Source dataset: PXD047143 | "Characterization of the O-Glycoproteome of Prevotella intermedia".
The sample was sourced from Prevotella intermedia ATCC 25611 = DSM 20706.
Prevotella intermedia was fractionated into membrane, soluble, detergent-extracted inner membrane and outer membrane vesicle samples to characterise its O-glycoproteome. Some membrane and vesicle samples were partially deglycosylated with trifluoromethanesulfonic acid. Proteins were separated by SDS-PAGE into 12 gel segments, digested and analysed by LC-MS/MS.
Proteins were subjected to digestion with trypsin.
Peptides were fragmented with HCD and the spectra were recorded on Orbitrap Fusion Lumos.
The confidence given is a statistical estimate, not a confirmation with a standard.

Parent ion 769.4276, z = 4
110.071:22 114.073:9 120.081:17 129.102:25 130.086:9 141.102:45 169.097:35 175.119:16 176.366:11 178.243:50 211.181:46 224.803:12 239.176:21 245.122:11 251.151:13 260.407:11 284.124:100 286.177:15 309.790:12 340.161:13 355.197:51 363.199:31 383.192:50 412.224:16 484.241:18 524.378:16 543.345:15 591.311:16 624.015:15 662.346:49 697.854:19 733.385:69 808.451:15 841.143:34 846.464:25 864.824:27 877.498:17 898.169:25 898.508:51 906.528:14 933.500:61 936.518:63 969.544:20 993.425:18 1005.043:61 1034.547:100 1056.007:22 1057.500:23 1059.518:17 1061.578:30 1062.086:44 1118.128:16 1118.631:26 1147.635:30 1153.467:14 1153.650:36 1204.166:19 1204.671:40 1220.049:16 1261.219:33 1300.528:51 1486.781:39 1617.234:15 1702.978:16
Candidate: PADVTALTALIHSGLKPNQLTSLAALDSTR, probability 0.99
Modified residues: none
Calculated mass: 3073.6772 Da
Mass error: +1.3 ppm
Bond coverage: 20 of 29
Residues the ladder does not order: P1-A2, A6-L7, S13-K16, P17-Q19, L26-D27, S28-T29
Marked peaks:
y1 175.119
y3 363.199
y5 591.311
y6 662.346
y7 733.385
y8 846.464
y9 933.500
y10 1034.547
y11 1147.635
y14 1486.781
y18++ 936.518
y19++ 1005.043
y20++ 1061.578
y21++ 1118.128
y22++ 1153.650
y23++ 1204.166
y26+++ 898.169
y28+++ 969.544
b2 169.097
b3 284.124
b4 383.192
b5 484.241
a2 141.102
a4 355.197
int. IH 251.151
int. TAL 286.177
int. PNQ 340.161
imm H 110.071
y26+++ M+1 898.508
y20++ M+1 1062.086
y21++ M+1 1118.631
y23++ M+1 1204.671